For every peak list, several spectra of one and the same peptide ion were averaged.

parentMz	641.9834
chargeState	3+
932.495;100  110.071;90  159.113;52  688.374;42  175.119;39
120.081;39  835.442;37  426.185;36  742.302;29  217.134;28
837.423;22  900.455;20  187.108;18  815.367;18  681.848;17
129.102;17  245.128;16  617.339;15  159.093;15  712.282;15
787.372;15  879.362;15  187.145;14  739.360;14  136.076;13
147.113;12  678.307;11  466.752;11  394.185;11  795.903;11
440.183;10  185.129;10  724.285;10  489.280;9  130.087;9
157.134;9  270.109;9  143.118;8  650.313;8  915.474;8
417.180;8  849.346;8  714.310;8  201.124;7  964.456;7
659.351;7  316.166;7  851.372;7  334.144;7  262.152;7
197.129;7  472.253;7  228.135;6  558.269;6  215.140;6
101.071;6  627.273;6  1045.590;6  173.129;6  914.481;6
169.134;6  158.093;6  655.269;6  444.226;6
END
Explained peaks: 932.495 [y8], 110.071 [H immonium], 159.113 [a2], 688.374 [y6], 175.119 [y1], 120.081 [F immonium], 835.442 [y7], 742.302 [b7], 187.108 [b2], 815.367 [b8-CH4SO], 245.128 [y2-NH3], 617.339 [y5], 879.362 [b8], 739.360 [y13^2], 678.307 [b7-CH4SO], 466.752 [y8^2], 795.903 [y14^2], 440.183 [b8^2], 724.285 [b7-H2O], 489.280 [y4], 915.474 [y8-NH3], 714.310 [a7], 201.124 [int. IS], 316.166 [int. PFA], 851.372 [a8], 334.144 [b3], 262.152 [y2], 472.253 [y4-NH3], 228.135 [int. NI], 558.269 [int. PFAQN], 101.071 [Q immonium], 627.273 [a6], 1045.590 [y9], 173.129 [int. IS-CO], 914.481 [y8-H2O], 158.093 [y1-NH3], 655.269 [b6], 444.226 [int. PFAQ]
ID: SVM(ox)IDASHLPFAQNISR + a sodium ion in place of a proton (+21.982 Da) (site open) (very high)
Taxon: Escherichia coli

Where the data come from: In terms of species, the sample is from Escherichia coli. Fragmentation technique: HCD.